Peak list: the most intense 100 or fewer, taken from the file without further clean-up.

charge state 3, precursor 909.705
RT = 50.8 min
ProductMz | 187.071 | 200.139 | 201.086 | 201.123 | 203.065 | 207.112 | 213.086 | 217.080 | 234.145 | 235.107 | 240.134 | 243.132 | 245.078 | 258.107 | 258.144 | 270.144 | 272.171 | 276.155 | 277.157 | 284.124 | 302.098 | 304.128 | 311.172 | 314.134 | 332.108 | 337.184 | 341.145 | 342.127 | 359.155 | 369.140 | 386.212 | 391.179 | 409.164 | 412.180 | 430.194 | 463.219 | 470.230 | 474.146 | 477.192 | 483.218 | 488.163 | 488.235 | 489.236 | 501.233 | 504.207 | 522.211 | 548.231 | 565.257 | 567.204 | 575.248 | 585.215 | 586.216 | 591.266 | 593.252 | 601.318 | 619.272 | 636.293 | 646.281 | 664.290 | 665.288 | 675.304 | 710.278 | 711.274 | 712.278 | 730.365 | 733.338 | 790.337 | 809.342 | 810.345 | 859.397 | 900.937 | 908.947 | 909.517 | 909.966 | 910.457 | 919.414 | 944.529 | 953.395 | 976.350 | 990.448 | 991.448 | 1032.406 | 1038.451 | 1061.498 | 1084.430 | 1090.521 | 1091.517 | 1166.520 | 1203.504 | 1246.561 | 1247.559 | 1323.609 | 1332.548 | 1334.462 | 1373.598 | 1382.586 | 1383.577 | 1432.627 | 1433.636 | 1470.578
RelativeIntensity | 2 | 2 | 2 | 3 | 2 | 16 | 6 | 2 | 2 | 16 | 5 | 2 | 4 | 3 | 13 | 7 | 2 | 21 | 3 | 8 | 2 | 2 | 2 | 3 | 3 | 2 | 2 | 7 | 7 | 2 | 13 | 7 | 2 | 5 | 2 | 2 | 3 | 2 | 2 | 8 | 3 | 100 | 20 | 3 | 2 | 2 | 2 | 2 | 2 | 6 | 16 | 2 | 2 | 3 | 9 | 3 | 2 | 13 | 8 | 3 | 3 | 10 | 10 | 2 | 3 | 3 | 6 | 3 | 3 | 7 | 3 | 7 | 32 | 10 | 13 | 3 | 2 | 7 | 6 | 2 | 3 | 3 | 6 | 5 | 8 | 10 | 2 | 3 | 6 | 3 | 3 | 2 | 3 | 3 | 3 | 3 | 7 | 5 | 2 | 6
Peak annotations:
| m/z | ion |
|---|---|
| 276.155 | y2 |
| 391.179 | y3 |
| 488.235 | y4 |
| 601.318 | y5 |
| 730.365 | y6 |
| 859.397 | y7 |
| 1203.504 | y10 |
| 1332.548 | y11 |
| 1032.406 | y18^2 |
| 235.107 | b2 |
| 522.211 | b5 |
| 593.252 | b6 |
| 664.290 | b7 |
| 258.144 | y2-H2O |
| 470.230 | y4-H2O |
| 504.207 | b5-H2O |
| 575.248 | b6-H2O |
| 646.281 | b7-H2O |
| 207.112 | a2 |
| 565.257 | a6 |
| 636.293 | a7 |
| 187.071 | internal-GE |
| 201.086 | internal-EA |
| 213.086 | internal-PD |
| 217.080 | internal-ED-CO |
| 240.134 | internal-AAP |
| 243.132 | internal-EI |
| 245.078 | internal-ED |
| 258.107 | internal-GEA |
| 284.124 | internal-PAD |
| 302.098 | internal-DGE |
| 311.172 | internal-AAPA |
| 341.145 | internal-PADG |
| 342.127 | internal-PDE |
| 359.155 | internal-TGEA |
| 474.146 | internal-EDND |
| 488.163 | internal-NDEE |
| 585.215 | internal-PADGED |
| 277.157 | y2 isotope |
| 489.236 | y4 isotope |
| 586.216 | internal-PADGED isotope |
| 665.288 | b7 isotope |
Rank 1: AYTGEAAPADGEDFEDNDEEIPDEK
Reliability: 99%
Modified residues: none; Molecular formula: C114H163N27O51; Calculated mass: 2726.0991 Da; Matched intensity: 56%; Protein's organism: Phaeocystis antarctica; Observed mass: 2726.093 Da

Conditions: The sample derives from Phaeocystis antarctica. Protein digestion was performed with trypsin. These spectra were measured on Q Exactive.